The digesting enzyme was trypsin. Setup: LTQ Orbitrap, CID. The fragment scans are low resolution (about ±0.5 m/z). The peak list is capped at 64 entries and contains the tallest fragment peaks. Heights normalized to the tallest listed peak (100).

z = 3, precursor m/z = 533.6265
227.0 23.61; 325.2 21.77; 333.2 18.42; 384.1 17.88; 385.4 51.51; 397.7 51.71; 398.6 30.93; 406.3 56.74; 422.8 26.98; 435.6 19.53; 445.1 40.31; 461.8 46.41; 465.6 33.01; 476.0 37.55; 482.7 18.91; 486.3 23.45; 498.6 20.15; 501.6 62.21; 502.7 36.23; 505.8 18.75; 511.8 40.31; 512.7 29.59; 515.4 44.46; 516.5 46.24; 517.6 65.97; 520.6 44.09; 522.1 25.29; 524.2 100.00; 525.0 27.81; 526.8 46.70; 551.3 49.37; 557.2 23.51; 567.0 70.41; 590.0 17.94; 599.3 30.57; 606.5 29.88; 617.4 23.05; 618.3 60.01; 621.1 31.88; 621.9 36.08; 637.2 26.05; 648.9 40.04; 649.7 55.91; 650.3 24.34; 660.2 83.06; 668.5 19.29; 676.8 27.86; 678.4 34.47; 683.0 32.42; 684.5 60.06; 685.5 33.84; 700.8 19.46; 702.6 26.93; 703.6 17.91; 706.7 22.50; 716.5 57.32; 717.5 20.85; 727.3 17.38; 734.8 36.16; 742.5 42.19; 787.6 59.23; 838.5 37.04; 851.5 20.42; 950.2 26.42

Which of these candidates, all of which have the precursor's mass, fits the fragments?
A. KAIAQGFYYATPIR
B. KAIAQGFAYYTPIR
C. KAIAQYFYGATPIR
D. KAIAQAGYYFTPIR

Option: B; peptide: KAIAQGFAYYTPIR. The counts of b and y ions that match are 9 for A, 14 for B, 7 for C and 7 for D.

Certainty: 99%
Peak labels: 385.4 y3; 476.0 b9++; 486.3 y4; 649.7 y5; 700.8 y12++; 716.5 b7; 717.5 b7 isotope; 787.6 b8